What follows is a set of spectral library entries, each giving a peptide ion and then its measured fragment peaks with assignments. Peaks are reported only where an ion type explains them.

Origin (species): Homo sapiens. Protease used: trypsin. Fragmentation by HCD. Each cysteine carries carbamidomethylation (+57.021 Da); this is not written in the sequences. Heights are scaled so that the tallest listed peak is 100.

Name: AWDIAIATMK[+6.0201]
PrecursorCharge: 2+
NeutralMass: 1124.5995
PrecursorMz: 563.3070
x: [868.491, 230.129, 258.124, 640.380, 373.151, 753.465, 456.258, 385.220, 569.343, 300.156, 302.114, 159.092, 284.174, 519.276, 153.133, 413.240, 201.123, 850.479, 185.128, 229.118, 135.122, 438.248, 357.213, 286.176, 157.133, 1054.571, 486.235, 256.166, 557.269, 622.374, 136.107, 458.238, 301.164, 268.166, 298.213]
abundance: [100.00, 68.51, 52.78, 47.41, 46.00, 29.64, 26.12, 22.20, 20.80, 18.30, 17.60, 16.87, 11.01, 9.95, 9.24, 9.16, 7.23, 7.04, 6.96, 6.59, 5.17, 4.95, 4.89, 4.88, 4.10, 3.56, 3.23, 2.76, 2.76, 2.61, 2.49, 2.37, 2.23, 2.17, 1.64]
assignment: ["y8", "a2", "b2", "y6", "b3", "y7", "y4", "y3", "y5", "internal DIA", "internal WD", "imm(W)", "y2", "y9-17(2+)", "y1", "internal DIAI", "internal DI-28", "y8-18", "internal IA", "internal DI", "y1-18", "y4-18", "internal AIAT", "internal IAT", "internal IA-28", "y9", "b4", "internal AIA", "b5", "y6-18", "y1-17", "a4", "internal DIA 13C", "internal IAT-18", "internal IAI"]
Conf.: 0.99

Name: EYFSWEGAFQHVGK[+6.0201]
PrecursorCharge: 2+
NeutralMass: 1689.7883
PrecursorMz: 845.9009
x: [265.118, 293.113, 849.467, 120.081, 978.510, 159.092, 210.154, 446.282, 721.407, 509.202, 136.076, 275.102, 440.181, 274.120, 246.125, 309.224, 422.171, 235.108, 792.444, 403.167, 527.213, 626.312, 960.496, 207.113, 582.794, 153.133, 699.854, 237.135, 695.275, 316.131, 217.097, 135.122, 398.173]
abundance: [100.00, 85.45, 79.69, 69.53, 65.58, 41.70, 32.81, 30.25, 20.51, 18.01, 17.93, 17.50, 17.47, 14.33, 14.29, 14.09, 13.68, 13.53, 12.61, 11.90, 11.57, 10.56, 10.41, 9.51, 8.12, 8.01, 7.51, 7.30, 7.27, 6.84, 6.64, 6.62, 4.68]
assignment: ["a2", "b2", "y8", "imm(F)", "y9", "imm(W)", "y2", "y4", "y6", "b4-18", "imm(Y)", "b2-18", "b3", "internal SW", "internal SW-28", "y3", "b3-18", "internal FS", "y7", "internal SWE", "b4", "y11(2+)", "y9-18", "internal FS-28", "y10(2+)", "y1", "y12(2+)", "internal HV", "b5-18", "internal WE", "internal FS-18", "y1-18", "internal YFS"]
Conf.: 0.99